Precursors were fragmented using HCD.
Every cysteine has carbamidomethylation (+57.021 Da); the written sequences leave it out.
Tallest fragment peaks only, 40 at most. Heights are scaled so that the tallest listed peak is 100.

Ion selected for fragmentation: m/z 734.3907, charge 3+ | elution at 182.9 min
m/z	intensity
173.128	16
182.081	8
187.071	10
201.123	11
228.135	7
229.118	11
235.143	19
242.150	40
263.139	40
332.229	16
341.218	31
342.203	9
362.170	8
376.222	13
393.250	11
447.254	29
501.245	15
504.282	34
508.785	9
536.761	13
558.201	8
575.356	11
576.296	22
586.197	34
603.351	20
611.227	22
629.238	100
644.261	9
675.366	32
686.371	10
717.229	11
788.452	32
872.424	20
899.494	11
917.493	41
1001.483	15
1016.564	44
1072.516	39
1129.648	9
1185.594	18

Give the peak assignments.
332.23 y3 +GKK, 447.25 y4 +N(+0.98), 576.30 y5 +E, 675.37 y6 +V, 788.45 y7 +L, 917.49 y8 +E, 1016.56 y9 +V, 508.79 y9^2, 1129.65 y10 +I, 201.12 b2 +SL, 686.37 b6, 1001.48 b9 +GEE, 501.25 b9^2, 1072.52 b10 +A, 536.76 b10^2, 1185.59 b11 +I, 173.13 a2, 187.07 int GE, 229.12 int EV, 342.20 int IVE

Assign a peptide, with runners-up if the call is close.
{"SLKEEVGEEAIVELVEN(+0.98)GKK": "99%"}

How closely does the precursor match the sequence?
Error in ppm: +1.3 (calculated m/z 734.3898).

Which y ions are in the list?
y3, y4, y5, y6, y7, y8, y9 and y10.

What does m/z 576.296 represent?
Ion y5 is the peak at m/z 576.296: the last 5 residues (ENGKK), charge 1+.

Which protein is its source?
Myosin-9 (MYH9, P35579), residues 45 to 64.